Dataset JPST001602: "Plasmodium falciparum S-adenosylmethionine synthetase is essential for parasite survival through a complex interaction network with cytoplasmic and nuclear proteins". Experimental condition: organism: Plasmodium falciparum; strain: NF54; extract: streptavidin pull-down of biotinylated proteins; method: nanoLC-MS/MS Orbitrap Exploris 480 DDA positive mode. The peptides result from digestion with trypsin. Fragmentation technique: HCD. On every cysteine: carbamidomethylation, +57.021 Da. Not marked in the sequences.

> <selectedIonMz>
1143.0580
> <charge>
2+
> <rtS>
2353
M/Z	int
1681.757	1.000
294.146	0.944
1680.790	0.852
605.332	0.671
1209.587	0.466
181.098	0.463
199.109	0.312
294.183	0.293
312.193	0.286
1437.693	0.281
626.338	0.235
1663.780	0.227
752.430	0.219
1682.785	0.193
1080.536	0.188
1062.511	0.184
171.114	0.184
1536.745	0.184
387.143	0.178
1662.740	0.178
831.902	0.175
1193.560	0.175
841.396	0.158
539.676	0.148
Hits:
1. EIFVHPEDIELDNEPTLFQ | 0.90
Modified residues: none; Formula: C104H153N23O35; Calculated mass: 2284.0899 Da; Precursor mass error: +5.0 ppm; Intensity explained: 70%; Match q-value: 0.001; Order not fixed by the main ion series: E1-H5, P6-I9, L11-D12, N13-E14, P15-L17, F18-Q19
Interpreted peaks:
171.11 internal PT-CO
181.10 internal PT-H2O
199.11 internal PT
294.15 y2
294.18 internal PTL-H2O
312.19 internal PTL
605.33 y5
626.34 b5
831.90 b14-H2O(2+)
1062.51 b9-H2O
1080.54 b9
1209.59 b10
1437.69 b12
1663.78 b14-NH3
1680.79 b14